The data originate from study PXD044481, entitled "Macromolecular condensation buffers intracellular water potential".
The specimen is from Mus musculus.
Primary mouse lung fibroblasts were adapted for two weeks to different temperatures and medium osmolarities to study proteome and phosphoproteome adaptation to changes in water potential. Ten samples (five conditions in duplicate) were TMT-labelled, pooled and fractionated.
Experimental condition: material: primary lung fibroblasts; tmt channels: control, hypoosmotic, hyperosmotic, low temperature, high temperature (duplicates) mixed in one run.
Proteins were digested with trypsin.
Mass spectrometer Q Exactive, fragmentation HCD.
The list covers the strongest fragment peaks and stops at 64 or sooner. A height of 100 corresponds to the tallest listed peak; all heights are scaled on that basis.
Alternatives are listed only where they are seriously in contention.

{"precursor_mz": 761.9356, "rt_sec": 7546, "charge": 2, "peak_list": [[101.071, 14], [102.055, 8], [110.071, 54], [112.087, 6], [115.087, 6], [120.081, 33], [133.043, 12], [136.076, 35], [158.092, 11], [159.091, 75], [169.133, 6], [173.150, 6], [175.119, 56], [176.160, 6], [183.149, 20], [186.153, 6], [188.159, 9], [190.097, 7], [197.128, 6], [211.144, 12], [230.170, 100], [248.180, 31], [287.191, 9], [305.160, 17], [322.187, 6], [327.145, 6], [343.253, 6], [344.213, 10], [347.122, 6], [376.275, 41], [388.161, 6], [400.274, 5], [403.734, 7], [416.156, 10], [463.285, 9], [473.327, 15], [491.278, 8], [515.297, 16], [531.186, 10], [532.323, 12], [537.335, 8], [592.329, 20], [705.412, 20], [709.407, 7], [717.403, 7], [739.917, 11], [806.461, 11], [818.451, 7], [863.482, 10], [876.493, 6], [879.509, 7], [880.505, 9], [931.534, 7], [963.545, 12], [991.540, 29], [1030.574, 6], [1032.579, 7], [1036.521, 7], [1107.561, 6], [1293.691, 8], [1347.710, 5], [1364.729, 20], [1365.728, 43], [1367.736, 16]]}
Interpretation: (+229.16)-GGFTLTGQPIFR
Probability: 99%
Modifications: a TMT 6/10/11-plex tag on the N-terminus
Backbone bonds with an ion: 10 of 11
Organism: Mus musculus
Measured neutral mass: 1521.857 Da
Stretches of unproven order: P9-I10
Ion assignments:
* 101.071 = imm(Q)
* 112.087 = imm(R-NH3)
* 120.081 = imm(F)
* 158.092 = y1-NH3
* 175.119 = y1
* 230.170 = cleaved tag
* 287.191 = b1
* 305.160 = y2-NH3
* 322.187 = y2
* 344.213 = b2
* 463.285 = a3
* 491.278 = b3
* 515.297 = y4-NH3
* 532.323 = y4
* 592.329 = b4
* 705.412 = b5
* 717.403 = y6
* 806.461 = b6
* 818.451 = y7
* 863.482 = b7
* 931.534 = y8
* 963.545 = a8
* 991.540 = b8
* 1032.579 = y9